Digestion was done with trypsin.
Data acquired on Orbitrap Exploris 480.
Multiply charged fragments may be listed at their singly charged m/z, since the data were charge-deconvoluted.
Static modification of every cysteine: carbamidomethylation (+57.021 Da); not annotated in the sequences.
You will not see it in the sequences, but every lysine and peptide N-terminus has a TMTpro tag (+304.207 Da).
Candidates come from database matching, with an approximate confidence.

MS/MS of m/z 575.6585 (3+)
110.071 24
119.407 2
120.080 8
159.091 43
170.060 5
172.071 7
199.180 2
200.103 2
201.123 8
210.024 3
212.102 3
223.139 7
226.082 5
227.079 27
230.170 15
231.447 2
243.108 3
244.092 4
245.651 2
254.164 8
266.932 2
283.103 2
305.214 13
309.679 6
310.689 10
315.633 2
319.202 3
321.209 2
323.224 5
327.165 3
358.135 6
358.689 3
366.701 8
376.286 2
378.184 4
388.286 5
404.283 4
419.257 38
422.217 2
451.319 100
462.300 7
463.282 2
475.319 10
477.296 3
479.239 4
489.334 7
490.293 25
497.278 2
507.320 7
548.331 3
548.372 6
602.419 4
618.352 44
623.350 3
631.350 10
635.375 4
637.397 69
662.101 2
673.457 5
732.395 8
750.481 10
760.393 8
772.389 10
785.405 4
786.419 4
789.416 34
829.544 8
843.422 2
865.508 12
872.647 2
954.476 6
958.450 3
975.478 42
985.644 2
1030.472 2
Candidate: NAQNGADLWK (0.99)
Mods: only the fixed ones
Matched intensity: 64%
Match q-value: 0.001
Neutral mass: 1723.954 Da
Order not shown by the fragments: none
Peak assignments: 159.091 -> immonium W | 172.071 -> NG internal | 200.103 -> AQ internal | 243.108 -> QN internal | 244.092 -> GAD internal | 305.214 -> whole tag | 310.689 -> y2-NH3^2+ | 319.202 -> y2^2+ | 358.135 -> NGAD internal | 419.257 -> b1 | 451.319 -> y1 | 462.300 -> a2 | 490.293 -> b2 | 618.352 -> b3 | 637.397 -> y2 | 732.395 -> b4 | 750.481 -> y3 | 772.389 -> b5-NH3 | 789.416 -> b5 | 843.422 -> b6-NH3 | 865.508 -> y4 | 958.450 -> b7-NH3 | 975.478 -> b7